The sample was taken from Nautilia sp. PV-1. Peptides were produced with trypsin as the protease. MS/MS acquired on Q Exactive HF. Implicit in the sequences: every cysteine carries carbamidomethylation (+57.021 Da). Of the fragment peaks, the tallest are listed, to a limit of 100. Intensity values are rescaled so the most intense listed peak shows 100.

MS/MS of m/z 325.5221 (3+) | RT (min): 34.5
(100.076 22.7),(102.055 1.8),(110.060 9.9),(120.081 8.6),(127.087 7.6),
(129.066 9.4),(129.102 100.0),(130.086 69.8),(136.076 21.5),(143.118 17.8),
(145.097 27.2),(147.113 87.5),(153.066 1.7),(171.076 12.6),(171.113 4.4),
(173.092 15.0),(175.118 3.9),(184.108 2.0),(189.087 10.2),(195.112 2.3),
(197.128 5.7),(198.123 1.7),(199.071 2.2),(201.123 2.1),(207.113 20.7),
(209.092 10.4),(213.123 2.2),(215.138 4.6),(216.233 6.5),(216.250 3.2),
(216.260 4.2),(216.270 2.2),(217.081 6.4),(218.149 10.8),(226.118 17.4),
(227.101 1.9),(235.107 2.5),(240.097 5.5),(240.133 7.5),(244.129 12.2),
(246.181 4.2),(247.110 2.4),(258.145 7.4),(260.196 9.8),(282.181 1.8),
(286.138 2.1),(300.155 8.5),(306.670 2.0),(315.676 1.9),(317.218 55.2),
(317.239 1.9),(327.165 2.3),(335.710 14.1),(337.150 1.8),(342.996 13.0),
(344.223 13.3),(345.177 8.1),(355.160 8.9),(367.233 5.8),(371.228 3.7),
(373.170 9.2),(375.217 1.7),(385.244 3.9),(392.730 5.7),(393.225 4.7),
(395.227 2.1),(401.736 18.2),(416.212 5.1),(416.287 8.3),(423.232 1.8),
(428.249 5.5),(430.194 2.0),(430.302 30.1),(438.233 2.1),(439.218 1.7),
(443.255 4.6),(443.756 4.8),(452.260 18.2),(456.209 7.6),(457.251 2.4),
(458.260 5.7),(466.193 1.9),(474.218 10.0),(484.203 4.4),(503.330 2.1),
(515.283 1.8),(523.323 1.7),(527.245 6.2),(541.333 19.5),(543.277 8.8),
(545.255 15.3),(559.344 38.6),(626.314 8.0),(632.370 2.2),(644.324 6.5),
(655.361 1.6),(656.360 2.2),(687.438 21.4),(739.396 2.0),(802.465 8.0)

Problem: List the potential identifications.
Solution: ATDKEIGIK, probability 0.99

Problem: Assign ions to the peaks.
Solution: y1-H2O 129.102, y1 147.113, y1-NH3 130.086, y3 317.218, y5 559.344, y4 430.302, a2 145.097, y6 687.438, y5-H2O 541.333, y7²⁺ 401.736, y8²⁺ 452.260, internal-IG-CO 143.118, b5 545.255, b2 173.092, y6-NH3²⁺ 335.710, y6²⁺ 344.223, internal-DK 244.129, internal-TD-CO 189.087, internal-TDKE 474.218, y2 260.196, internal-DKE 373.170, internal-DKE-H2O 355.160, internal-EIG 300.155, internal-TDK 345.177, y7 802.465, internal-KE-H2O 240.133, internal-KE 258.145, internal-TD 217.081, b5-H2O 527.245, y7-H2O²⁺ 392.730, internal-KEIG 428.249, b4 416.212, y8-H2O²⁺ 13C 443.756, y7-NH3²⁺ 393.225, y8-H2O²⁺ 443.255, internal-IG 171.113, internal-KEI 371.228, internal-TDK-H2O 327.165, internal-TD-H2O 199.071, imm E 102.055

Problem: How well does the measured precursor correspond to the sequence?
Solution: theoretical_mz=325.5221; error=+0.1 ppm.

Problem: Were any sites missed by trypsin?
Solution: 1 skipped, after K4.

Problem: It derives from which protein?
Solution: Beta sliding clamp (dnaN, B9L736, Nautilia profundicola), residues 45 to 53.

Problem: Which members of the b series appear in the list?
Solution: b2, b4 and b5.